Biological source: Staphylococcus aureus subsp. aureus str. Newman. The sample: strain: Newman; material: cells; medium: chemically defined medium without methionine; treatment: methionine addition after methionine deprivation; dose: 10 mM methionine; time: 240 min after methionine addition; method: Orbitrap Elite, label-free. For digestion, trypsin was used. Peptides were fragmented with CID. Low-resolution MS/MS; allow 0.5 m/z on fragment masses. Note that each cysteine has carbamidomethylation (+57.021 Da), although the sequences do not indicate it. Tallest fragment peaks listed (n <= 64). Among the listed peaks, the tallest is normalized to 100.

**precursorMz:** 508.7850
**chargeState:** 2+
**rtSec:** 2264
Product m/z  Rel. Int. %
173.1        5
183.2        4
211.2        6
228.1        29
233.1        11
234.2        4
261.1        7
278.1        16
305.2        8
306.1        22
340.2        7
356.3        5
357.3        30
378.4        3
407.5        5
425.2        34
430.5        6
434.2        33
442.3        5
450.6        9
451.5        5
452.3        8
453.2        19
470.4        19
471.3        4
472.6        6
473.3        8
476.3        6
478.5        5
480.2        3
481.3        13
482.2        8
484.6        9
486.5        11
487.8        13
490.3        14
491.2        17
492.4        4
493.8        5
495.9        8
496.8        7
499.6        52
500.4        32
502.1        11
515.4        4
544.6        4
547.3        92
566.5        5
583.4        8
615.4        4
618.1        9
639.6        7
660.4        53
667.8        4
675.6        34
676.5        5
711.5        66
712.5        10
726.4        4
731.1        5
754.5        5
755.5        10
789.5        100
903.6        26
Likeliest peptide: INEIIEASK
How sure: 99%
Modified residues: none
Bond coverage: 6 of 8
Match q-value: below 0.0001
Taxon: Staphylococcus aureus
Observed mass: 1015.555 Da
Residues the ladder does not order: A7-K9
Fragment matches:
  789.5 y7+
  547.3 y5+
  660.4 y6+
  499.6 parent-H2O++
  434.2 y4+
  357.3 b3+
  228.1 b2+
  903.6 y8+
  453.2 b4-NH3+
  470.4 b4+
  755.5 a7+
  583.4 b5+
  452.3 b4-H2O+ or y8++
  305.2 y3+
  340.2 b3-NH3+
  211.2 b2-NH3+
  442.3 a4+
  471.3 b4+ isotope